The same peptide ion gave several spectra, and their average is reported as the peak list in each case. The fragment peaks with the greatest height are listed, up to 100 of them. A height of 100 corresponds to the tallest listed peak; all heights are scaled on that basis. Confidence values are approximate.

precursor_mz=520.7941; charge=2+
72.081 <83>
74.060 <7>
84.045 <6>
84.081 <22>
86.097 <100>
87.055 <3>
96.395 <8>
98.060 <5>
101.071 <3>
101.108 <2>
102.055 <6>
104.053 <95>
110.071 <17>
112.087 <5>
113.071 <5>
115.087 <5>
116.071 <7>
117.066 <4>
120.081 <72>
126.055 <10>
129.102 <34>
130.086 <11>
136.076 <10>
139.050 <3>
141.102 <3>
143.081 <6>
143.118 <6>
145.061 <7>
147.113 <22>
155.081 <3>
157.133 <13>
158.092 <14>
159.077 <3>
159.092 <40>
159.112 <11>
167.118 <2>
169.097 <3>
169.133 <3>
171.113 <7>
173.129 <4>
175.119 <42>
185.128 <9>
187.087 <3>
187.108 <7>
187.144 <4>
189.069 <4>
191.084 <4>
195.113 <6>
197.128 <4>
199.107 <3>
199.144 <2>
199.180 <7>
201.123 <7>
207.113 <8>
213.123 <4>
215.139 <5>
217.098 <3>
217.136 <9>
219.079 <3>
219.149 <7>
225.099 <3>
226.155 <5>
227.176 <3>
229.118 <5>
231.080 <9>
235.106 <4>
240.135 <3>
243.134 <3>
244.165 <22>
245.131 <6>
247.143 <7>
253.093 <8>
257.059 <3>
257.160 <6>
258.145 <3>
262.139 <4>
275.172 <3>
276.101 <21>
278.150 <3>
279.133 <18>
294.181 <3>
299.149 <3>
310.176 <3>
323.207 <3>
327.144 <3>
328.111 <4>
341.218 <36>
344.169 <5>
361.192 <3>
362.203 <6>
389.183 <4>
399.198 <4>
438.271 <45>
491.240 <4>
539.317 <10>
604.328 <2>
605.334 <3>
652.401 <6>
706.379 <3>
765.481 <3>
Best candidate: SGMLITPPPK (0.99)
Modified residues: none
Calculated mass: 1039.5736 Da
Bonds covered: 8 of 9
From protein: Murein hydrolase activator NlpD (nlpD, P0ADA3)
Position in protein: 49-58
Organism: Escherichia coli
Interpreted peaks: {"74.060": "Imm-T", "84.081": "Imm-K-NH3", "86.097": "Imm-L/I", "101.108": "Imm-K", "104.053": "Imm-M", "117.066": "a_2", "129.102": "y_1-H2O", "130.086": "y_1-NH3", "145.061": "b_2", "147.113": "y_1", "226.155": "y_2-H2O", "244.165": "y_2", "276.101": "b_3", "323.207": "y_3-H2O", "341.218": "y_3", "361.192": "a_4", "389.183": "b_4", "438.271": "y_4", "539.317": "y_5", "652.401": "y_6", "765.481": "y_7"}

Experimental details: This one is from Escherichia coli. The peptide ions were fragmented by HCD.